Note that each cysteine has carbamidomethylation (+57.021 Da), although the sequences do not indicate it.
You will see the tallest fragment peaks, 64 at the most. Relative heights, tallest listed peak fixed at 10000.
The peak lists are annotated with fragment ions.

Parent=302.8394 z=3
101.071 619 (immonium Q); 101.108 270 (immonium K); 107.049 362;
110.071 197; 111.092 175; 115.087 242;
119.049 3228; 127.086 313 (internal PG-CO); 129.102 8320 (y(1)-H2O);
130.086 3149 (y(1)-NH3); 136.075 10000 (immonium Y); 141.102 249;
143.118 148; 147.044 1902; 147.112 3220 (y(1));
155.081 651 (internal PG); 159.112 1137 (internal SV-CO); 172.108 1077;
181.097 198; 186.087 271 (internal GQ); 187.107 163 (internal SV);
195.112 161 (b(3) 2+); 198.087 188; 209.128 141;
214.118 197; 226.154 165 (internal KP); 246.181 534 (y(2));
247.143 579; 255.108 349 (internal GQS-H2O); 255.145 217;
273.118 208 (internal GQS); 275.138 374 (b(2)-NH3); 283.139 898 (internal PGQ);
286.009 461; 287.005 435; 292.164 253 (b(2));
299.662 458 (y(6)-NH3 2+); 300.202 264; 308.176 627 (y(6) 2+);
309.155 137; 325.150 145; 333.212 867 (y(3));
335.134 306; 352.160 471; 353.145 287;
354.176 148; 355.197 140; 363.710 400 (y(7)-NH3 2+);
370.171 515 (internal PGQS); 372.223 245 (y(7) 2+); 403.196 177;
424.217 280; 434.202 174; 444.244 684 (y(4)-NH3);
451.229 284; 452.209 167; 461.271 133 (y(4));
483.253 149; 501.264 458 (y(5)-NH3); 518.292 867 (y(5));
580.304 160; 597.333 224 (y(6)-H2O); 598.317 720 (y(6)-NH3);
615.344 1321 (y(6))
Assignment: YKPGQSVK
Probability correct: 99%
Chemical formula: C41H67N11O12 | Theoretical neutral mass: 905.4971 Da | Backbone bonds with an ion: 7 of 7 | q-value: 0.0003 | Neutral mass: 905.496 Da | Peptide ends: one end was not made by the enzyme

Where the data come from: Origin (species): Rattus norvegicus. The enzyme used for digestion was trypsin.